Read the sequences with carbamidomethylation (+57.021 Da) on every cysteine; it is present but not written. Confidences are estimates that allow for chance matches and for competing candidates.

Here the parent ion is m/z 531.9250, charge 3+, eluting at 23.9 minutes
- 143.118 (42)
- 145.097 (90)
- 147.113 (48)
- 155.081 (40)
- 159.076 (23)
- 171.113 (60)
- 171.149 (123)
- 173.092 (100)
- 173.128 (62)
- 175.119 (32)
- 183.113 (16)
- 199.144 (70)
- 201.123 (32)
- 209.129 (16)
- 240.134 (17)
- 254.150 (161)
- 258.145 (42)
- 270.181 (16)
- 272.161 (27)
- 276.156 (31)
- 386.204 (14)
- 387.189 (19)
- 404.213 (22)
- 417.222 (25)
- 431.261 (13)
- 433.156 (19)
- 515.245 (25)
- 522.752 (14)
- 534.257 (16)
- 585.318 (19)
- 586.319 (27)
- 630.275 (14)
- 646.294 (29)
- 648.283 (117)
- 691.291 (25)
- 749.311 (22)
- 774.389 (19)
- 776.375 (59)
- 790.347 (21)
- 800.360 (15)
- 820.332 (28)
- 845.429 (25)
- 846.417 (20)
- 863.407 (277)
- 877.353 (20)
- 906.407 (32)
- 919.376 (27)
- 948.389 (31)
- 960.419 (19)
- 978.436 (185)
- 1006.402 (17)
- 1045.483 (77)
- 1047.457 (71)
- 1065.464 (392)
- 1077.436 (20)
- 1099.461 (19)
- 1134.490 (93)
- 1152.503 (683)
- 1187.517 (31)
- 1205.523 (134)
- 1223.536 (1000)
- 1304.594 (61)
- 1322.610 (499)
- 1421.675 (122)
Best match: ATVVASSDSKDEQEK, 99%
Modified residues: none | Chemical formula: C64H108N18O29 | Intensity explained: 88% | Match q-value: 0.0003 | Specificity: one end was not made by the enzyme
Ions assigned: 143.12 [internal-VA-28], 145.10 [a2], 147.11 [y1], 155.08 [b2-18], 159.08 [internal-AS], 171.11 [internal-VA], 171.15 [internal-VV-28], 173.09 [b2], 173.13 [internal-TV-28], 183.11 [internal-TV-18], 199.14 [internal-VV], 201.12 [internal-TV], 254.15 [b3-18], 258.15 [y2-18], 270.18 [internal-VVA], 272.16 [b3], 276.16 [y2], 386.20 [y3-18], 387.19 [y3-17], 404.21 [y3], 515.25 [y4-18], 522.75 [b11-17(2+)], 630.28 [y5-18], 648.28 [y5], 776.38 [y6], 863.41 [y7], 960.42 [y8-18], 978.44 [y8], 1047.46 [y9-18], 1065.46 [y9], 1134.49 [y10-18], 1152.50 [y10], 1205.52 [y11-18], 1223.54 [y11], 1304.59 [y12-18], 1322.61 [y12], 1421.68 [y13]

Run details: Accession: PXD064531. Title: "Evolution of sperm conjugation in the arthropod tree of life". The protease used was trypsin. Spectra from Orbitrap Fusion Lumos.